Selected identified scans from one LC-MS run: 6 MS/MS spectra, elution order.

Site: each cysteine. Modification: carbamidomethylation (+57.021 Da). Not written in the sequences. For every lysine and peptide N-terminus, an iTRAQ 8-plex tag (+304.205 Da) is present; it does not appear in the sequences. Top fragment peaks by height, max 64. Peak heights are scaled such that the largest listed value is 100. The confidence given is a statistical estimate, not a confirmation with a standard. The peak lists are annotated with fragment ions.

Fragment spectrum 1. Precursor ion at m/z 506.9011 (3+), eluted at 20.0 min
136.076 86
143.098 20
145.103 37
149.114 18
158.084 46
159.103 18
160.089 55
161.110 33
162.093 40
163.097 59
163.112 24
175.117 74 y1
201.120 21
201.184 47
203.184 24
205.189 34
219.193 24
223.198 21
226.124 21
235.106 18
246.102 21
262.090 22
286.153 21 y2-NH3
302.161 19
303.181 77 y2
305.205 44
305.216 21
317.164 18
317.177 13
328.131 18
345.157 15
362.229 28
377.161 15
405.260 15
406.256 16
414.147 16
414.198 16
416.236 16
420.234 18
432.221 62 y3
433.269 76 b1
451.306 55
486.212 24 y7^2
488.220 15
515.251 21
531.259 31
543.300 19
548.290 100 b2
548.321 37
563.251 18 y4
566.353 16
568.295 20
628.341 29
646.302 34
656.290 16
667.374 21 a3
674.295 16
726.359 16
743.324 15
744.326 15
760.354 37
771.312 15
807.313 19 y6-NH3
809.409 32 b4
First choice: QDFNM(+15.99)MEQR, probable / QDFNMM(+15.99)EQR, unlikely
Positional isomers that this scan does not fully resolve.

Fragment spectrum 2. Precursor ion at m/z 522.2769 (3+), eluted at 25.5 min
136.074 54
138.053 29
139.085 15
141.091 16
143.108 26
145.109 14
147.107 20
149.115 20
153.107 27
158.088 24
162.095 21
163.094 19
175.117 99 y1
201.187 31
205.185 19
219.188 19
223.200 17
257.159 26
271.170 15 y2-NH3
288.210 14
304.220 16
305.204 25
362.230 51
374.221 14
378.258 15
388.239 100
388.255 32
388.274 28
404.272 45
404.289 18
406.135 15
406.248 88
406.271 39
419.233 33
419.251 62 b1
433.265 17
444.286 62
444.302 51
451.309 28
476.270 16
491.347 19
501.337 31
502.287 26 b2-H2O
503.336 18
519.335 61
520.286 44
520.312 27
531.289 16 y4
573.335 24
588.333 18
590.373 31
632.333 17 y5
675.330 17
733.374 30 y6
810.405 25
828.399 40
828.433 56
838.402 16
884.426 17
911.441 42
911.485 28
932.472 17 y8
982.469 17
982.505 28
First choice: NTLAQTTENLR, probable

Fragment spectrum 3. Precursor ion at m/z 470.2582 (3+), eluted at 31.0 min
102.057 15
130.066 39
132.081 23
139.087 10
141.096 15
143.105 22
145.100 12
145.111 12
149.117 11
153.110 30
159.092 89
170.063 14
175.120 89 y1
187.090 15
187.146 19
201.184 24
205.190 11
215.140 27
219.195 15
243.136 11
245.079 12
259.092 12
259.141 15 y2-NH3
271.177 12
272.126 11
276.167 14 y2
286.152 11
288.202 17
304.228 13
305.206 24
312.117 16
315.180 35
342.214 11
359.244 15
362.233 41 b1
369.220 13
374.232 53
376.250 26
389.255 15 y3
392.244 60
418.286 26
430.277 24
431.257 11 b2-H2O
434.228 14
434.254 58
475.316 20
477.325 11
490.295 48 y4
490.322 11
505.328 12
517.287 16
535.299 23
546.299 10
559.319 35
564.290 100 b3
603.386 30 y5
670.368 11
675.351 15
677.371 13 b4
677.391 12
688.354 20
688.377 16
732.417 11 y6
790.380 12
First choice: GSDLEITLTR, confident

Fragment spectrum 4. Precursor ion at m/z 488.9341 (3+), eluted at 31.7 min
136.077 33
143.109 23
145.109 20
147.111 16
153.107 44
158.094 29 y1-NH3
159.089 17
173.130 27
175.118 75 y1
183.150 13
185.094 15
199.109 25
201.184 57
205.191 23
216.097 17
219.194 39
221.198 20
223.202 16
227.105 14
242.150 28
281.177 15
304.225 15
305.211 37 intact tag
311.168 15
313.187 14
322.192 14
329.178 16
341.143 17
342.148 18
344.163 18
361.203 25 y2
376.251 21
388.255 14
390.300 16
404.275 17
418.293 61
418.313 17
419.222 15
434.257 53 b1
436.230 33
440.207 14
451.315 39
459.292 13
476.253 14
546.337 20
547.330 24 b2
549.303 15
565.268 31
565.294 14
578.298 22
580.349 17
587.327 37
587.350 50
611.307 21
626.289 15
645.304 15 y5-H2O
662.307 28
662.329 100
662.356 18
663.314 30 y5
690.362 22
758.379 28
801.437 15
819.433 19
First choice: EIVGVSTNWR, probable

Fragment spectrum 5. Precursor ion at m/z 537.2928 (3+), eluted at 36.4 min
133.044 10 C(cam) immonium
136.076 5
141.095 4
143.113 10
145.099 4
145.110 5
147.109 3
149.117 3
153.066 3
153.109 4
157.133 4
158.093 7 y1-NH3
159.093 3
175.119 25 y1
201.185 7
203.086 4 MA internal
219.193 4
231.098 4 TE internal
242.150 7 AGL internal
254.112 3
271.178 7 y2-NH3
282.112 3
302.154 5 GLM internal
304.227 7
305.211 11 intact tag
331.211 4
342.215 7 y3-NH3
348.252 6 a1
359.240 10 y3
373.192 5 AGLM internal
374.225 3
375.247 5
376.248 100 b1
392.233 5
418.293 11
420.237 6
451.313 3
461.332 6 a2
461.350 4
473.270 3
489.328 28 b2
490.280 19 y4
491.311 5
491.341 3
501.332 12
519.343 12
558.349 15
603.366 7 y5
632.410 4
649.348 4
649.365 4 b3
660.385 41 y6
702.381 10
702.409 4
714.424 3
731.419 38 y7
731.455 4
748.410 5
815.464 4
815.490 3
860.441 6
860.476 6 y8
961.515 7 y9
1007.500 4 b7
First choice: AICTEAGLMALR, confident

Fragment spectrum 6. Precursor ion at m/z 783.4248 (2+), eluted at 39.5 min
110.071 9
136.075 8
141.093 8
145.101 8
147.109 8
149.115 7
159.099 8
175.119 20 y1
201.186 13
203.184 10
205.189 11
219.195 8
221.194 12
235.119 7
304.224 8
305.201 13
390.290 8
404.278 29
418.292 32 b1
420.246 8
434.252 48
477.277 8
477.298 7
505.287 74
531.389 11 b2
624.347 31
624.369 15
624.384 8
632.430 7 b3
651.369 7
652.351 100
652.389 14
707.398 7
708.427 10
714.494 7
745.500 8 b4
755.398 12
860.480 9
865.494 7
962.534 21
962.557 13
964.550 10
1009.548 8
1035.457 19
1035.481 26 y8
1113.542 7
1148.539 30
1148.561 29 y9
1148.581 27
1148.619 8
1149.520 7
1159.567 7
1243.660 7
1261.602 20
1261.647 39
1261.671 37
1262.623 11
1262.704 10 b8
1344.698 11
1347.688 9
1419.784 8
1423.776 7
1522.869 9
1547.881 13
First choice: IITLQEEMER, probable

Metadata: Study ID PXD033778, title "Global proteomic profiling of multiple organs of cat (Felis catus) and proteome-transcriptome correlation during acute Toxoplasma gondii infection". The sample under study is from Felis catus. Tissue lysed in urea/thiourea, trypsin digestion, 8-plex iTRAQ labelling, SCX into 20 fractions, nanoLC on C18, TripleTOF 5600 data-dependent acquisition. The digest was prepared with trypsin. The mass spectrometer used for acquisition was TripleTOF 5600.